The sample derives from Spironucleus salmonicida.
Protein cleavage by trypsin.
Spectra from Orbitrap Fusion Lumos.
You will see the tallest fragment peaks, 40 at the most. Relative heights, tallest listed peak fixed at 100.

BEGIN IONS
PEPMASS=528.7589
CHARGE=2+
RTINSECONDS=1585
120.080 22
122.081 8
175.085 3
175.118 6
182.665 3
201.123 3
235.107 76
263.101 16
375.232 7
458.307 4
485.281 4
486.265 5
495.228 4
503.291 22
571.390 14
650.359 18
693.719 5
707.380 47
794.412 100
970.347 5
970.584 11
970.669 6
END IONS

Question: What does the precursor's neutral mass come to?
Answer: The expression (m/z − 1.00728) × 2 evaluates to 1055.503 Da.

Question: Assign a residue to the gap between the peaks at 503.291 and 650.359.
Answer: The gap is 147.068, which matches phenylalanine (F), residue mass 147.068.

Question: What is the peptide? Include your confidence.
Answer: {"DFSGFQSLR": "99%"}

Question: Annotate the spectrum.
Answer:
| m/z | ion |
|---|---|
| 120.080 | Imm-F |
| 175.118 | y1 |
| 201.123 | internal SL |
| 235.107 | a2 |
| 263.101 | b2 |
| 375.232 | y3 |
| 485.281 | y4-H2O |
| 486.265 | y4-NH3 |
| 503.291 | y4 |
| 650.359 | y5 |
| 707.380 | y6 |
| 794.412 | y7 |

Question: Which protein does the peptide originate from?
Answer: Uncharacterized protein (SS50377_11580, V6LVH6), residues 141 to 149.

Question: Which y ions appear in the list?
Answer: y1, y3, y4, y5, y6 and y7.

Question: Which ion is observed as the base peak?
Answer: m/z 794.412 is assigned as y7, that is, the last 7 residues (SGFQSLR), charge 1+.

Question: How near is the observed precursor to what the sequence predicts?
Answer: Using the theoretical m/z of 528.7591, one obtains an error of -0.3 ppm.